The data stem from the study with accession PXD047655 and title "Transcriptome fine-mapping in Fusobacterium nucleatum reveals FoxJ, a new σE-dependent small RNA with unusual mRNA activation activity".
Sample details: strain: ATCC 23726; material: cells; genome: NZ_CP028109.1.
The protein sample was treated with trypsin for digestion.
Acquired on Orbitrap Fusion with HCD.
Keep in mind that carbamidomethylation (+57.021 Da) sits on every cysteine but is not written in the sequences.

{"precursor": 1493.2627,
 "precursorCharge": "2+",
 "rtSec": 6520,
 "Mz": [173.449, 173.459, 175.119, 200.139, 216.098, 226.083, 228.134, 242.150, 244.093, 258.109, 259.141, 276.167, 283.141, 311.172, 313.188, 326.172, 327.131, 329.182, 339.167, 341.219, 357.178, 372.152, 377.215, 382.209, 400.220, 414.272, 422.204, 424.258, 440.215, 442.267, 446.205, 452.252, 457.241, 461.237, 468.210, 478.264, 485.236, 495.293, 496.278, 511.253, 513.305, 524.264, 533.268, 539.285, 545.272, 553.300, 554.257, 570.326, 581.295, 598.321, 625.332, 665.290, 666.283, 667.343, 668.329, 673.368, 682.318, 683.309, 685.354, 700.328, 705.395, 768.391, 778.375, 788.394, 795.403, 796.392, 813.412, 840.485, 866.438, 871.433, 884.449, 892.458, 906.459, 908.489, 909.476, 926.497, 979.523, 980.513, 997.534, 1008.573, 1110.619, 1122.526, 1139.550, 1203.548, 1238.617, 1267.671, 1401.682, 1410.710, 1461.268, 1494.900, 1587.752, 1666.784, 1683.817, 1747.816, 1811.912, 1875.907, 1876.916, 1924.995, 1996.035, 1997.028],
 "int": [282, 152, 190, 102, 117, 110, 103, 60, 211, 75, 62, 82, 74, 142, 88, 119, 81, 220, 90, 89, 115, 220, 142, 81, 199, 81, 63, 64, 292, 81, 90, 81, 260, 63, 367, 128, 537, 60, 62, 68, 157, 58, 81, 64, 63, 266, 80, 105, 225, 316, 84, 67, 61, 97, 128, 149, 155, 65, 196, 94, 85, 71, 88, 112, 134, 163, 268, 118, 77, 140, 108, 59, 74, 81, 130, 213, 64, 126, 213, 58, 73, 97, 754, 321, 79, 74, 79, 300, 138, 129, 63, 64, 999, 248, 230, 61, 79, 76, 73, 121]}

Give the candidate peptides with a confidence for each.
GAENILSQIAIKPGQYVPGNM(ox)YFTTTR
Confidence: good, 95%
Also possible: nothing close

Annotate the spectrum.
y15-CH4SO = 1683.82 | y10-CH4SO = 1139.55 | b5 = 485.24 | b5-NH3 = 468.21 | y10 = 1203.55 | b6 = 598.32 | b8 = 813.41 | a5 = 457.24 | y15 = 1747.82 | y16-CH4SO = 1811.91 | b6-NH3 = 581.30 | b4 = 372.15 | internal-LSQ = 329.18 | b10 = 997.53 | b9 = 926.50 | internal-SQIA = 400.22 | b7 = 685.35 | y1 = 175.12 | b8-NH3 = 796.39 | y3 = 377.22 | internal-LSQ-H2O = 311.17 | y7-CH4SO = 871.43 | precursor-CH4SO²⁺ = 1461.27 | b8-H2O = 795.40 | b9-NH3 = 909.48 | y4 = 478.26 | b7-NH3 = 668.33 | b10-NH3 = 980.51 | y18-CH4SO M+1 = 1997.03 | internal-ENI = 357.18 | y6 = 788.39 | a6 = 570.33 | b7-H2O = 667.34 | internal-ENI-H2O = 339.17 | internal-PGQY = 446.21 | internal-NIL = 341.22 | internal-QIA = 313.19 | y5 = 625.33 | y2 = 276.17 | b9-H2O = 908.49 | internal-ILSQ = 442.27 | y12-CH4SO = 1401.68 | y16 M+1 = 1876.92 | y11-CH4SO = 1238.62 | y17-CH4SO = 1925.00 | b3 = 258.11 | internal-PGQ = 283.14 | b11 = 1110.62 | y18-CH4SO = 1996.04 | b10-H2O = 979.52 | internal-PGQYV = 545.27 | y4-NH3 = 461.24 | y2-NH3 = 259.14 | y16 = 1875.91

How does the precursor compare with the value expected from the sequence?
Using the theoretical m/z of 1493.2606, one obtains an error of +1.4 ppm.

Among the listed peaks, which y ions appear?
y1, y2, y3, y4, y5, y6, y10, y15 and y16.

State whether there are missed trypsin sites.
No.